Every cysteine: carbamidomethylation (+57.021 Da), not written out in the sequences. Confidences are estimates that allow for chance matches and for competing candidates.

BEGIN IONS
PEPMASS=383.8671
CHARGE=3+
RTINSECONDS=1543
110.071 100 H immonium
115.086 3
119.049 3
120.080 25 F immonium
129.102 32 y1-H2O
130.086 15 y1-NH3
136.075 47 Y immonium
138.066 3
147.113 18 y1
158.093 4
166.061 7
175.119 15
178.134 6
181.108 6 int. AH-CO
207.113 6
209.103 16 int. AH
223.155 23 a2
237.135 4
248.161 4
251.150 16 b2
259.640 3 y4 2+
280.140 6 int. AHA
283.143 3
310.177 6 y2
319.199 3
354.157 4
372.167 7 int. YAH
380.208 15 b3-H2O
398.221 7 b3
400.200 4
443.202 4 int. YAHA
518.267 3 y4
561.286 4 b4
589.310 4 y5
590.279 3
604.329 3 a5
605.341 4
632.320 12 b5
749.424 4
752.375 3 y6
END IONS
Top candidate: HIFYAHAYK (confidence 99%)
Modified residues: none | Backbone bonds with an ion: 6 of 8 | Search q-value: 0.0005

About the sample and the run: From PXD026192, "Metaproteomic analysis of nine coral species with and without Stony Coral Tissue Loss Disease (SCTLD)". Sample details: organism: Meandrina meandrites; material: coral nubbin (tissue with skeleton). The digest was prepared with trypsin. The measurements were made on Orbitrap Fusion Lumos.